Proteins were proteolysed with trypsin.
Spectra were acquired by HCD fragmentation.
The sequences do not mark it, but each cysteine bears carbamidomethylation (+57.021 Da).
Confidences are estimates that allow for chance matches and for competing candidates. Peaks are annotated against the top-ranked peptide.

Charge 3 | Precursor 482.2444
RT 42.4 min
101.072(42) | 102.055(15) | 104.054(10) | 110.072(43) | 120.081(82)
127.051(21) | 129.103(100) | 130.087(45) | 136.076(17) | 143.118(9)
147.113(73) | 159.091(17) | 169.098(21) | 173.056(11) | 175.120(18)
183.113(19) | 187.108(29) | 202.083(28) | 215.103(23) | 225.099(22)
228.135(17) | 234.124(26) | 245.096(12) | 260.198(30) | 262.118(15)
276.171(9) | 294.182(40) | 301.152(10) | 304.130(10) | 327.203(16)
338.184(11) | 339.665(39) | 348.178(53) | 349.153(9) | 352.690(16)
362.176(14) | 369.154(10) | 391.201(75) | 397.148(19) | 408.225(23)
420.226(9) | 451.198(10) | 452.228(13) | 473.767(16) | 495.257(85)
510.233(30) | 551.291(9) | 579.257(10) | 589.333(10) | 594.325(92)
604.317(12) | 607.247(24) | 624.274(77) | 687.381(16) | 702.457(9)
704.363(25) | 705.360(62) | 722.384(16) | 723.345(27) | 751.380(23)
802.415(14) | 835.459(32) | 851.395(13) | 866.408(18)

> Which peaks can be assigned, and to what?
101.072 = Imm-Q, 110.072 = Imm-H, 120.081 = Imm-F, 129.103 = y1-H2O, 130.087 = y1-NH3, 147.113 = y1, 169.098 = VS-H2O internal, 173.056 = b2, 187.108 = VS internal, 202.083 = SN internal, 225.099 = SH internal, 228.135 = LN internal, 234.124 = NF-CO internal, 262.118 = NF internal, 276.171 = y2-H2O, 294.182 = y2, 301.152 = VSN internal, 304.130 = b6-NH3 2+, 327.203 = LNV internal, 338.184 = SHL internal, 349.153 = SNF internal, 352.690 = y6-H2O 2+, 362.176 = b7 2+, 369.154 = a4, 391.201 = y3-NH3, 397.148 = b4, 408.225 = y3, 452.228 = SHLN internal, 495.257 = y4, 510.233 = b5, 594.325 = y5, 607.247 = b6-NH3, 624.274 = b6, 705.360 = y6-NH3, 722.384 = y6, 723.345 = b7

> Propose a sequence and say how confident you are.
GDSHLNVQVSNFK
Certainty: 99%
Not ruled out: n/a

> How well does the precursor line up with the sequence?
m/z (calc) = 482.2442; error = +0.5 ppm.

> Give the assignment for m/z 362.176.
mz=362.176; ion=b7 2+; description=the first 7 residues (GDSHLNV), charge 2+

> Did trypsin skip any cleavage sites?
It has none.

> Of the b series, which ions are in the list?
b2, b4, b5, b6 and b7.